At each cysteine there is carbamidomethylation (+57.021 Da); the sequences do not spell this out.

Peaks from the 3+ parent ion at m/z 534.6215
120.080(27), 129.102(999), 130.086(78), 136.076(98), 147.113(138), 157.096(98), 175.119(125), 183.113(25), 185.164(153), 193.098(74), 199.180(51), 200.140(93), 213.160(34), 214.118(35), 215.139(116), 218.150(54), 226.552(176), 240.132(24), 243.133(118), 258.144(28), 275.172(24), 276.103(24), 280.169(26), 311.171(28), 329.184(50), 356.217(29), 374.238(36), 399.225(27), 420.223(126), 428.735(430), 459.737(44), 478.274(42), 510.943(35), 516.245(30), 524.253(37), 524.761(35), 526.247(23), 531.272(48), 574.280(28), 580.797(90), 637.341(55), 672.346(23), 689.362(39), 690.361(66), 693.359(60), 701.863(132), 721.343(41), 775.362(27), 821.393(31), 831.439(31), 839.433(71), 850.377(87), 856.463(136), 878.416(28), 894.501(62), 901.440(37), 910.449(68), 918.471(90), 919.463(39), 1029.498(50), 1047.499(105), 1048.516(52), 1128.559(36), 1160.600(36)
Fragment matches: y1 (147.113), y2 (275.172), y3 (374.238), y7 (831.439), y8 (918.471), y8²⁺ (459.737), y9 (1047.499), y9²⁺ (524.253), y10 (1160.600), y10²⁺ (580.797), y11²⁺ (637.341), y12²⁺ (701.863), y13³⁺ (510.943), b2 (200.140), b3 (329.184), y1-H2O (129.102), y1-NH3 (130.086), y2-NH3 (258.144), y8-NH3 (901.440), y9-H2O (1029.498), y12-NH3²⁺ (693.359), b2-NH3 (183.113), b3-H2O (311.171), internal ELI (356.217)
Top candidate: AKELIESGERDVQK (99%)
Modifications: none; Elemental formula: C67H116N20O25; Theoretical neutral mass: 1600.8420 Da; Error: +0.4 ppm; Neutral mass: 1600.843 Da; Residues whose order the peaks leave open: G8-D11

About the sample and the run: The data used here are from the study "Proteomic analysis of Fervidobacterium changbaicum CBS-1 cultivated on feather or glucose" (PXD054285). Organism of origin: Fervidobacterium changbaicum. The proteins had been digested by trypsin. For these measurements the instrument was Orbitrap Exploris 480.